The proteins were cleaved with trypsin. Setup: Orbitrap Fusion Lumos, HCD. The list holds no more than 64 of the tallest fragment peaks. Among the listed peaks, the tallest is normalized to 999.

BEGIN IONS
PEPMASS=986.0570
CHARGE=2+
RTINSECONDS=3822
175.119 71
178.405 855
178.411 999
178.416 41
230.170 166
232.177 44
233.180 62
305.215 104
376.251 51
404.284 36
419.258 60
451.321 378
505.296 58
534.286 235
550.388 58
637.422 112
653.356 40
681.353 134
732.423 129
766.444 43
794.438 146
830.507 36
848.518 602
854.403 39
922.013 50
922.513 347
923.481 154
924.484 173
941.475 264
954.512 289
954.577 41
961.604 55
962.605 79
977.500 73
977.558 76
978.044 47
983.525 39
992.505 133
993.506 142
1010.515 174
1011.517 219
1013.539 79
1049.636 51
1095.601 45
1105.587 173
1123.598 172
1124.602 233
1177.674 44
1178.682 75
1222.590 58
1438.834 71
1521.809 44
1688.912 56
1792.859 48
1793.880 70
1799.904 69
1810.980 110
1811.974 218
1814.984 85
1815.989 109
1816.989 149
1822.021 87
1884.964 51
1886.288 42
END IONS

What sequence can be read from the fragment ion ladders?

The 2+ precursor ion, m/z 986.0570, has neutral mass 1970.099 Da.

Take water plus a proton (19.018) as the start and read the y series from the C-terminus:
y1 451.321: +432.303 = K(+304.21)
y2 550.388: +99.067 = V
y3 637.422: +87.034 = S
y5 848.518: +211.096 = a gap that may be N + P (this step gives no order)
y6 961.604: +113.086 = L/I
y8 1177.674: +216.070 = a gap that may be D + T, or E + S (this step gives no order)
MH+ exceeds the last y ion by 793.43, corresponding to a gap, left open

b ladder as read from the N-terminus, with a proton (1.007) as the base:
b1 419.258: +418.251 = N with the terminal +304.21
b2 534.286: +115.028 = D
b3 681.353: +147.067 = F
b4 794.438: +113.085 = L/I
b5 923.481: +129.043 = E
b6 1010.515: +87.034 = S
b7 1123.598: +113.083 = L/I

Reading, N- to C-terminus: [TMTpro]-NDFLESL{211.096}SVK[TMTpro] (unresolved stretches are given as masses). L stands for leucine or isoleucine, which have the same mass.

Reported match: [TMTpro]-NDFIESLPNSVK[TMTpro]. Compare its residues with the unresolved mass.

The gap of 211.096 is PN, calculated 211.096.
The whole peptide comes to 1970.097 Da, against 1970.099 measured.

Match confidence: very high, 99%
Ion assignments: 305.22 (tag ion), 419.26 (b1), 451.32 (y1), 534.29 (b2), 550.39 (y2), 637.42 (y3), 653.36 (a3), 681.35 (b3), 766.44 (a4), 794.44 (b4), 830.51 (y5-H2O), 848.52 (y5), 923.48 (b5), 924.48 (b5+i), 961.60 (y6), 992.51 (b6-H2O), 993.51 (b6-H2O+i), 1010.52 (b6), 1011.52 (b6+i), 1095.60 (a7), 1105.59 (b7-H2O), 1123.60 (b7), 1124.60 (b7+i), 1177.67 (y8)